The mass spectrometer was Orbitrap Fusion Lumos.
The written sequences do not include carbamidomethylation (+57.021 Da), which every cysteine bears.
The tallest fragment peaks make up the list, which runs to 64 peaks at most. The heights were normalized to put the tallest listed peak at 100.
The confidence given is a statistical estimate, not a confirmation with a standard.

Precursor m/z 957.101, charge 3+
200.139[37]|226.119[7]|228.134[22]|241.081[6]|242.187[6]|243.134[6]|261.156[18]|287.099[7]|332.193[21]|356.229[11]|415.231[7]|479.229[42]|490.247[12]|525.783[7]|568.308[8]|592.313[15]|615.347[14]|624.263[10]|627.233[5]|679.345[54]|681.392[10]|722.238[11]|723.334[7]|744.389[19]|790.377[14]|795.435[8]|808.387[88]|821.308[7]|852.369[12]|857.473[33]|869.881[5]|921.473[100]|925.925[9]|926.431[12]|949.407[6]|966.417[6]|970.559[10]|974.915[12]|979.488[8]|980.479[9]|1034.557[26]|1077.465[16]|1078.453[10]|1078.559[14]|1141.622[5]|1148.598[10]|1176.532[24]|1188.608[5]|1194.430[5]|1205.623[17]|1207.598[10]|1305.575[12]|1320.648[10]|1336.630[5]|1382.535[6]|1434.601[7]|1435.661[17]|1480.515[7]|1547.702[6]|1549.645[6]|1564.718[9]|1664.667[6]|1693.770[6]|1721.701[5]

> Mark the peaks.
y(2) at 261.156, y(3) at 332.193, y(4) at 479.229, y(5) at 592.313, y(6) at 679.345, y(7) at 808.387, y(8) at 921.473, y(9) at 1034.557, y(10) at 1148.598, y(11) at 1205.623, y(12) at 1320.648, y(14) at 1564.718, y(15) at 1693.770, b(2) at 228.134, b(3) at 356.229, b(5) at 568.308, b(6) at 681.392, b(7) at 795.435, b(9) at 1077.465, b(10) at 1176.532, b(11) at 1305.575, b(13) at 1549.645, b(14) at 1664.667, b(15) at 1721.701, b(17)++ at 974.915, y(4)-CH4SO at 415.231, y(6)-CH4SO at 615.347, y(7)-CH4SO at 744.389, y(7)-H2O at 790.377, y(8)-CH4SO at 857.473, y(9)-CH4SO at 970.559, y(11)-CH4SO at 1141.622, y(14)-NH3 at 1547.702, b(9)-H3PO4 at 979.488, b(9)-H3PO4++ at 490.247, b(10)-H3PO4 at 1078.559, b(11)-H3PO4 at 1207.598, b(12)-H3PO4 at 1336.630, b(17)-H3PO4++ at 925.925, a(2) at 200.139, int(LK) at 242.187, int(LE) at 243.134, int(DGN) at 287.099, int(PDLNS[+79.9663]D) at 722.238, b(17)-H3PO4++ iso1 at 926.431, b(9)-H3PO4 iso1 at 980.479, b(9) iso1 at 1078.453

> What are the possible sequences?
NLKPDLNS[+79.9663]DVEEDDGNLLESIM[+15.9949]ANK 0.99

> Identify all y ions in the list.
y2, y3, y4, y5, y6, y7, y8, y9, y10, y11, y12, y14 and y15.

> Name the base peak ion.
m/z 921.473 is labelled y(8), which refers to the last 8 residues (LESIMANK), charge 1+.